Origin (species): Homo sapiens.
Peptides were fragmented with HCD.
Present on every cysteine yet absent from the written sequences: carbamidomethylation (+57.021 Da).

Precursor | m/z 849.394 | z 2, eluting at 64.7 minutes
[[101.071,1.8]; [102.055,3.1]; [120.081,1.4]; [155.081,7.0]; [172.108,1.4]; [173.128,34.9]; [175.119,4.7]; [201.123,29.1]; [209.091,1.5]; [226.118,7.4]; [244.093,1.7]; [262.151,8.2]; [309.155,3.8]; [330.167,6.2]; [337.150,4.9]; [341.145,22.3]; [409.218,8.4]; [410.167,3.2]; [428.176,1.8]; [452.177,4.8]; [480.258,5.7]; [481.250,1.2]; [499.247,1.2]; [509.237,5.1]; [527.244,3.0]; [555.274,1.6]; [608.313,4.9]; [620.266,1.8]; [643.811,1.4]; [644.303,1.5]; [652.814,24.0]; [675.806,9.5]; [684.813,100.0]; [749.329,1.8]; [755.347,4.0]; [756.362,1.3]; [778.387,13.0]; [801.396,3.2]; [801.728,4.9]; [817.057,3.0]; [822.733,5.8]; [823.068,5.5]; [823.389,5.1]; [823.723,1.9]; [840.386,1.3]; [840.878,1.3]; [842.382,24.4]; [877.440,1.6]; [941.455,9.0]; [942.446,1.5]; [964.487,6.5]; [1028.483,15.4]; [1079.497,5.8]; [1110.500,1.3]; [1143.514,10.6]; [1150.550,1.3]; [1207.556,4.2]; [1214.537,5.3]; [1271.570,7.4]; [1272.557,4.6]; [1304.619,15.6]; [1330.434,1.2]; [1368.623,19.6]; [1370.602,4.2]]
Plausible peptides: {"SLEPGADSVSM(ox)QAFSR": 0.99}
PTMs: oxidation on M11
Chemical formula: C70H112N20O27S
From protein: RNA-binding protein 10 (RBM10, P98175)
Location: 483-498
Measured neutral mass: 1696.773 Da
Residues the ladder does not order: S1-L2
Peaks accounted for:
[[101.071,1.8] (Q immonium); [102.055,3.1] (E immonium); [120.081,1.4] (F immonium); [155.081,7.0] (internal PG); [172.108,1.4] (unassigned); [173.128,34.9] (a2); [175.119,4.7] (y1); [201.123,29.1] (b2); [209.091,1.5] (unassigned); [226.118,7.4] (internal PGA); [244.093,1.7] (internal GAD); [262.151,8.2] (y2); [309.155,3.8] (unassigned); [330.167,6.2] (b3); [337.150,4.9] (unassigned); [341.145,22.3] (internal PGAD); [409.218,8.4] (y3); [410.167,3.2] (unassigned); [428.176,1.8] (internal PGADS); [452.177,4.8] (unassigned); [480.258,5.7] (y4); [481.250,1.2] (unassigned); [499.247,1.2] (unassigned); [509.237,5.1] (unassigned); [527.244,3.0] (internal PGADSV); [555.274,1.6] (b6); [608.313,4.9] (y5); [620.266,1.8] (unassigned); [643.811,1.4] (unassigned); [644.303,1.5] (unassigned); [652.814,24.0] (y13-CH4SO^2+); [675.806,9.5] (y13-H2O^2+); [684.813,100.0] (y13^2+); [749.329,1.8] (y14^2+); [755.347,4.0] (y6); [756.362,1.3] (unassigned); [778.387,13.0] (y7-CH4SO); [801.396,3.2] (unassigned); [801.728,4.9] (unassigned); [817.057,3.0] (unassigned); [822.733,5.8] (unassigned); [823.068,5.5] (unassigned); [823.389,5.1] (unassigned); [823.723,1.9] (unassigned); [840.386,1.3] (precursor-H2O^2+); [840.878,1.3] (precursor-NH3^2+); [842.382,24.4] (y7); [877.440,1.6] (unassigned); [941.455,9.0] (y8); [942.446,1.5] (unassigned); [964.487,6.5] (y9-CH4SO); [1028.483,15.4] (y9); [1079.497,5.8] (unassigned); [1110.500,1.3] (unassigned); [1143.514,10.6] (y10); [1150.550,1.3] (y11-CH4SO); [1207.556,4.2] (unassigned); [1214.537,5.3] (y11); [1271.570,7.4] (y12); [1272.557,4.6] (b13-NH3); [1304.619,15.6] (y13-CH4SO); [1330.434,1.2] (unassigned); [1368.623,19.6] (y13); [1370.602,4.2] (unassigned)]